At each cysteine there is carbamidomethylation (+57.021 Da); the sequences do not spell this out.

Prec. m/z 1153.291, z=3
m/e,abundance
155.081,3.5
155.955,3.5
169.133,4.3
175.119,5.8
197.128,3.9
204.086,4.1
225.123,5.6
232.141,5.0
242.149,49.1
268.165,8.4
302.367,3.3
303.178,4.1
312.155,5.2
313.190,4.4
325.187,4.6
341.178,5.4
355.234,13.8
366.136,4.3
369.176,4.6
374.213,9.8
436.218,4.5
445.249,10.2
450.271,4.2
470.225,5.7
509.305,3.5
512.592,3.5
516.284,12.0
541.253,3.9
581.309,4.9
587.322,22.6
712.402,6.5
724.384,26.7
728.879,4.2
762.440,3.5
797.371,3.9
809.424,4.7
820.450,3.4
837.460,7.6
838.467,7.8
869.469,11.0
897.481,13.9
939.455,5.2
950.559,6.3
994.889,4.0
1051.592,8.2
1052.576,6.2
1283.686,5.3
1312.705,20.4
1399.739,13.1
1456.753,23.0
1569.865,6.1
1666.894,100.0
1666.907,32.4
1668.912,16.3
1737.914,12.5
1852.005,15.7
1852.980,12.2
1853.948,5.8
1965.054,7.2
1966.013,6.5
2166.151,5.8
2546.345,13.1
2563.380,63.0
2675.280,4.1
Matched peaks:
175.119: y_1 +R
232.141: y_2 +G
303.178: y_3 +A
374.213: y_4 +A
445.249: y_5 +A
516.284: y_6 +A
587.322: y_7 +A
724.384: y_8 +H
837.460: y_9 +L
950.559: y_10 +L
1051.592: y_11 +T
1312.705: y_14 +GGF
1399.739: y_15 +S
1456.753: y_16 +G
728.879: y_16^2+
1569.865: y_17 +L
1666.907: y_18 +P
1737.914: y_19 +A
869.469: y_19^2+
1852.005: y_20 +N
1965.054: y_21 +L
2563.380: y_27
242.149: b_2 +LQ
355.234: b_3 +L
820.450: y_9-NH3
2546.345: y_27-NH3
225.123: b_2-NH3
509.305: b_5-H2O
762.440: b_8-H2O
155.081: int. GP
169.133: int. PV-CO
197.128: int. PV
268.165: int. PGI
312.155: int. PVD
369.176: int. GPVD
838.467: y_9 iso1
Match: LQLATGPVDPGIMSLLNAPLGSGGFTLLHAAAAAGR
How sure: 99%
Explained intensity: 64%
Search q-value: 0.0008
Source protein: tRNA endonuclease ANKZF1 (Ankzf1, A0A8C2LFF8)
Residues: 525-560
Organism: Cricetulus griseus
Stretches of unproven order: L1-Q2, A4-D9, P10-L15, G23-F25

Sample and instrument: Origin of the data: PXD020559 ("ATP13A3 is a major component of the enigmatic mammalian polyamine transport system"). Sample from Cricetulus griseus. Experimental condition: strain: CHO cells; material: cells; extract: membrane fraction. Digestion enzyme: trypsin. The instrument was Q Exactive HF. Note that fragments of known charge are reported as if singly charged.